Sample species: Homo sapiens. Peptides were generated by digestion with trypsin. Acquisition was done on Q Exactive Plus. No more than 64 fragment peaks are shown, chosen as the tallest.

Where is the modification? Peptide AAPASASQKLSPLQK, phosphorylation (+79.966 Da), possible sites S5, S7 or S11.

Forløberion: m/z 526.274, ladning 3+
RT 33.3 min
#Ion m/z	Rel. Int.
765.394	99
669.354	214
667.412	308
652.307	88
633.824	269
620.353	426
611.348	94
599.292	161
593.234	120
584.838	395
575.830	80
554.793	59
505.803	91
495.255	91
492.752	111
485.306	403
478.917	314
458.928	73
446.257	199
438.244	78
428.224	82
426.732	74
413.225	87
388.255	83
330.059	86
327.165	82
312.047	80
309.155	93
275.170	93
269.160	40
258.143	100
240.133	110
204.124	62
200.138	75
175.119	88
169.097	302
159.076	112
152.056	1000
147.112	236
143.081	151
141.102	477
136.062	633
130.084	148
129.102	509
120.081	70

The observation of y5 at 652.307 and y6 at 765.394 is consistent with S11 and inconsistent with S7. On the basis of y9^2+ at 554.793, y5 at 652.307 and y6 at 765.394, the site that fits is S11, not S5. The residue carrying it is S11: AAPASASQKLS(ph)PLQK.

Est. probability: 99%
Assignments: {"129.102": "y1-18", "620.353": "y12-98^2+", "485.306": "y4", "584.838": "y11-98^2+", "478.917": "y13^3+", "667.412": "y6-98", "633.824": "y11^2+", "147.112": "y1", "143.081": "b2", "130.084": "y1-17", "240.133": "b3", "258.143": "y2-17", "765.394": "y6", "275.170": "y2", "505.803": "y9-98^2+", "652.307": "y5", "388.255": "y3", "327.165": "internal-APAS", "438.244": "y7-18^2+", "554.793": "y9^2+"}